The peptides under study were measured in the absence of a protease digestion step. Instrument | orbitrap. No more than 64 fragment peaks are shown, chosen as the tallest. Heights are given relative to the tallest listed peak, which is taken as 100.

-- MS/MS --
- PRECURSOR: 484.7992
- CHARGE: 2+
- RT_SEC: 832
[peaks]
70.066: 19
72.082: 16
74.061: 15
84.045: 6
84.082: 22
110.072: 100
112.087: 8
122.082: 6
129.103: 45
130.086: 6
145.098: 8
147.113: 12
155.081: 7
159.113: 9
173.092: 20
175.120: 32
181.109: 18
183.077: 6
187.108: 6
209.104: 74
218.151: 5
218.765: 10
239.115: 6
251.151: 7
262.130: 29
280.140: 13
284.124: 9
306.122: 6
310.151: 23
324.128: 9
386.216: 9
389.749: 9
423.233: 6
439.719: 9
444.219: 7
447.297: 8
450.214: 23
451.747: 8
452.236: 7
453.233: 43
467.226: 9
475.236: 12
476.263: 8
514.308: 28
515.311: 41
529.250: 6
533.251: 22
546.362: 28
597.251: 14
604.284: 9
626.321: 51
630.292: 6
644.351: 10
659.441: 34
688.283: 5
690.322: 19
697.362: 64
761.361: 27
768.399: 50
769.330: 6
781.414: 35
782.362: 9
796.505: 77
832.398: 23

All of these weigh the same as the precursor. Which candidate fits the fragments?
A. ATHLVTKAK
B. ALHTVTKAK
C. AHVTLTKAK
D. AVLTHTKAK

The answer is ATHLVTKAK, option A. The counts of b and y ions that match are 9 for A, 5 for B, 4 for C and 3 for D.

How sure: very strong, 99%
Matched peaks: 147.113 y1; 218.151 y2; 447.297 y4; 546.362 y5; 659.441 y6; 796.505 y7; 173.092 b2; 310.151 b3; 423.233 b4; 129.103 y1-H2O; 130.086 y1-NH3; 389.749 y7-H2O++; 155.081 b2-H2O; 145.098 a2; 72.082 Imm-V; 74.061 Imm-T; 84.082 Imm-K-NH3; 110.072 Imm-H